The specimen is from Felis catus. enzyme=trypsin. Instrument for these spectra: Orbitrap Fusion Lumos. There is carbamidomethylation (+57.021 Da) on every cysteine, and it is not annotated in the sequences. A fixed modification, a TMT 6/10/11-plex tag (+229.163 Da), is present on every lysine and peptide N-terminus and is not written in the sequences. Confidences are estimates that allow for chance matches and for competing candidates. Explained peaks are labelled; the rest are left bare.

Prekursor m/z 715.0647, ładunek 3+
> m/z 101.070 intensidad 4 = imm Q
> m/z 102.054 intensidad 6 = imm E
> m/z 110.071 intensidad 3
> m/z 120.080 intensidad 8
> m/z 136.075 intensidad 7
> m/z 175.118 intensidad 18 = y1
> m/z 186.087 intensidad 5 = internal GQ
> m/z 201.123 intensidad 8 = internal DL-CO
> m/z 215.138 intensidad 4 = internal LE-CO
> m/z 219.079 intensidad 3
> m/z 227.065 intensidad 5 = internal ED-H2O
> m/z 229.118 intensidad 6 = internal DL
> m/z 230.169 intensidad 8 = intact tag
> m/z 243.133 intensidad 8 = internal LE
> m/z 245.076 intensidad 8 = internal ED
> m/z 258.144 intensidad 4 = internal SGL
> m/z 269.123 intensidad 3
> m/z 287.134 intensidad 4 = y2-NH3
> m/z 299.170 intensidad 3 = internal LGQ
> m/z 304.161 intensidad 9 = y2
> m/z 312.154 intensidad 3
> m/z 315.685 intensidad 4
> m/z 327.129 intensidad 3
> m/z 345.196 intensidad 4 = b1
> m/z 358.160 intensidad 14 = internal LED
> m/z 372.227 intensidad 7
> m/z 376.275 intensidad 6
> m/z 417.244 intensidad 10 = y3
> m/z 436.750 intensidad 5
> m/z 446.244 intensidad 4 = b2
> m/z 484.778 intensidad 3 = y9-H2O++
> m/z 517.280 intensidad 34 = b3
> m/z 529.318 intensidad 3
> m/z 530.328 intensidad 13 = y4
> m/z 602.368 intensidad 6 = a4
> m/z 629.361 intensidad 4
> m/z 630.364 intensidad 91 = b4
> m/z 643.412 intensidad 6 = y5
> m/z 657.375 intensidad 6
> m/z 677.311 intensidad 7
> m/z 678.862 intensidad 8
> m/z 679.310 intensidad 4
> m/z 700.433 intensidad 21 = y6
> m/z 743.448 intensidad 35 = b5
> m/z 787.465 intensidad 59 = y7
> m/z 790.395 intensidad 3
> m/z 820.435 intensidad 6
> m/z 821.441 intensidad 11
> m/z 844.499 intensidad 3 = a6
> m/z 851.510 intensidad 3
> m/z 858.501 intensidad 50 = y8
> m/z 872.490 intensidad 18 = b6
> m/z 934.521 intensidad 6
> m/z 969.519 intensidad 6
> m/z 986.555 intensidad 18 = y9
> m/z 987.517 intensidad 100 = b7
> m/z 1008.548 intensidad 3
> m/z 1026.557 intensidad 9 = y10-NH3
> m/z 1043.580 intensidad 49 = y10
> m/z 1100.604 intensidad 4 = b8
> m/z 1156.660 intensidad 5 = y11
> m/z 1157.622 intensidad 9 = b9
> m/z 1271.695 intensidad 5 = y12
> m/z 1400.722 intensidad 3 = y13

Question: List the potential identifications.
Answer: DTALLEDLGQASGLLLER (very high, 99%)